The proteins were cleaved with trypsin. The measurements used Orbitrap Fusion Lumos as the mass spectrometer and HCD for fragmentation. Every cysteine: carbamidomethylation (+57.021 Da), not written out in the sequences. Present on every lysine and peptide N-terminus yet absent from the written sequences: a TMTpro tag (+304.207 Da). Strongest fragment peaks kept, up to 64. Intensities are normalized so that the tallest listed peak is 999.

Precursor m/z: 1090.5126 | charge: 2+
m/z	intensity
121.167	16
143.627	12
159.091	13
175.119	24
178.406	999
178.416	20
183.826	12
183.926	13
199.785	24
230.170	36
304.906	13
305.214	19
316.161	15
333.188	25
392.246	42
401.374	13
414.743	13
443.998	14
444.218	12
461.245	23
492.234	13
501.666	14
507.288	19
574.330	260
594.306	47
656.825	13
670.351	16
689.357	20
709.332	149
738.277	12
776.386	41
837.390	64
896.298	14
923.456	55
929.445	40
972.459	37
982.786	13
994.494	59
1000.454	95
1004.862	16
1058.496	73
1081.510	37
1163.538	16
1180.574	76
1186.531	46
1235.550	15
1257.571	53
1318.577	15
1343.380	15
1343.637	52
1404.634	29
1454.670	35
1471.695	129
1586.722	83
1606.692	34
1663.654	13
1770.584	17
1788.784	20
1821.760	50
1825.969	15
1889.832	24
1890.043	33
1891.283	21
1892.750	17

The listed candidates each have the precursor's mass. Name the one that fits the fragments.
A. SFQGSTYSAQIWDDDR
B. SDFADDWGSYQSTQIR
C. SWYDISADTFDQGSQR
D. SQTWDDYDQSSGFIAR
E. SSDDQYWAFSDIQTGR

E, peptide SSDDQYWAFSDIQTGR. Matched b and y fragment ions: 3 for A, 4 for B, 5 for C, 4 for D and 22 for E.

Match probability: 99%
Ion assignments:
  574.330 y5
  709.332 b4
  1471.695 y12
  1000.454 b6
  1586.722 y13
  1180.574 y10
  837.390 b5
  994.494 y9
  923.456 y8
  1257.571 b8
  1343.637 y11
  594.306 b3
  1186.531 b7
  392.246 b1
  776.386 y7
  972.459 a6
  1081.510 prec-18^2
  1454.670 y12-17
  1606.692 b11
  1404.634 b9
  333.188 y3
  175.119 y1
  461.245 y4
  1788.784 y15
  689.357 y6
  305.214 whole tag
  1163.538 y10-17
  316.161 y3-17
  159.091 immonium W
  444.218 y4-17